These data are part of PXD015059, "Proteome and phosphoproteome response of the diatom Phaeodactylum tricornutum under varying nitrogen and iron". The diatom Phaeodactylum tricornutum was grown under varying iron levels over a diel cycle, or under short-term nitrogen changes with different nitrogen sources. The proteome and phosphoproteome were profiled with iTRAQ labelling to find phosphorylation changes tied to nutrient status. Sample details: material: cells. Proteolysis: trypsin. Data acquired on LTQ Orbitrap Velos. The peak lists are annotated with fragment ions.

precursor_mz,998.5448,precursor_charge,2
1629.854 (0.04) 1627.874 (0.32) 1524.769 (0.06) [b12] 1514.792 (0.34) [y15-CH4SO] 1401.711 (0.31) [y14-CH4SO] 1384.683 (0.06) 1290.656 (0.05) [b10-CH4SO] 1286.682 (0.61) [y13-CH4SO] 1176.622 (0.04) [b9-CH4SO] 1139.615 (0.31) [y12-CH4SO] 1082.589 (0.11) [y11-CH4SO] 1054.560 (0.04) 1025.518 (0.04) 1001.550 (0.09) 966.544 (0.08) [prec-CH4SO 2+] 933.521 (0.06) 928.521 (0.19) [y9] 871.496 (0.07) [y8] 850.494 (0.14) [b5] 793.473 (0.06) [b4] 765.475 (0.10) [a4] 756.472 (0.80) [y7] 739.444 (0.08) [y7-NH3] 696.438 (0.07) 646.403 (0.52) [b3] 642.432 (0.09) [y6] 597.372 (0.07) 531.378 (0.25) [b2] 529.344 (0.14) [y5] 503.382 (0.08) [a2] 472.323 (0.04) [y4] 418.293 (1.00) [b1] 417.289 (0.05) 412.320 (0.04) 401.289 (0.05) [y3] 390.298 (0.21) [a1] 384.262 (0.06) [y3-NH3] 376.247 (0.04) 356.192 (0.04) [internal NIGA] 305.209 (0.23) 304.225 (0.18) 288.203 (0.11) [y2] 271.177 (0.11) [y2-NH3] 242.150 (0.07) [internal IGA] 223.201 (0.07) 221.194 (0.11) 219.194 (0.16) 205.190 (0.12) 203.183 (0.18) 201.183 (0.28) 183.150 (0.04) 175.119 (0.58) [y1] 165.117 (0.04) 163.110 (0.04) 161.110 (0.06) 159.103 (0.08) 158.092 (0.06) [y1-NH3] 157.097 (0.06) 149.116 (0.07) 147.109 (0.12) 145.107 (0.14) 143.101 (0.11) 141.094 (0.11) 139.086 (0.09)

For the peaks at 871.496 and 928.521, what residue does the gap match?
The gap equals 57.025 and corresponds to glycine (G), which has a residue mass of 57.021.

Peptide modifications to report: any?
Yes. Modification(s): an iTRAQ 8-plex tag on the N-terminus and oxidation on M6.

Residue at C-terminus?
Arginine (R)

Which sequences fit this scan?
(+304.21)-LLDFGM(+15.99)AGDNIGALLR - 0.99

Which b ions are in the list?
b1, b2, b3, b4, b5 and b12.